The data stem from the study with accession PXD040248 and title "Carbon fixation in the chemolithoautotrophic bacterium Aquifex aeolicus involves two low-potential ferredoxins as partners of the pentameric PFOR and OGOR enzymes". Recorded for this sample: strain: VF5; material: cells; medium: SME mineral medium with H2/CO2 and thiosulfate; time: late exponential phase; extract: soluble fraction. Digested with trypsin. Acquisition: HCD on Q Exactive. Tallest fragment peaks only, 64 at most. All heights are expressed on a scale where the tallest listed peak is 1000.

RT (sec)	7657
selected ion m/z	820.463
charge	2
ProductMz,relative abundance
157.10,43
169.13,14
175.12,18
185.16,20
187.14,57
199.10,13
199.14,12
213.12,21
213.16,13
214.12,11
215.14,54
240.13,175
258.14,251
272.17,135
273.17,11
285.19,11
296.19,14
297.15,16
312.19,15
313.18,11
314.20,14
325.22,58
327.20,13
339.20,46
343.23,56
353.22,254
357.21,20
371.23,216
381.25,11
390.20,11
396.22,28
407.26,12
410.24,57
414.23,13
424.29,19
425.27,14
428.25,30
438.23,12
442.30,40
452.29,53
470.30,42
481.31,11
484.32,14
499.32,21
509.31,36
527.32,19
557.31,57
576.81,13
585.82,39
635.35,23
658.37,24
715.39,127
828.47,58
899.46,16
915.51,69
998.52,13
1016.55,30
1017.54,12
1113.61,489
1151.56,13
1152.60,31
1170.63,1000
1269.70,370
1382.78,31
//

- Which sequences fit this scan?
  * GVTIVGPTSLGC(pam)IVPR (fairly high, 90%)

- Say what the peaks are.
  {"y11": 1170.63, "y10": 1113.61, "b4-H2O": 353.22, "b3": 258.14, "b4": 371.23, "b3-H2O": 240.13, "y2": 272.17, "y6": 715.39, "y8": 915.51, "y7": 828.47, "int TI-CO": 187.14, "y10 2+": 557.31, "a4": 343.23, "int TI": 215.14, "b5-H2O": 452.29, "b2": 157.10, "b5": 470.30, "a5": 442.30, "y11 2+": 585.82, "b6-H2O": 509.31, "y13": 1382.78, "y9": 1016.55, "y5": 658.37, "y12 2+": 635.35, "a6": 499.32, "b6": 527.32, "y1": 175.12, "y4": 484.32, "y11-H2O 2+": 576.81}

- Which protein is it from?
  Succinyl-CoA synthetase subunit alpha (ENJ61_09010, A0A7C5L671), residues 127 to 142.

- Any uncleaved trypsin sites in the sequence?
  No, none.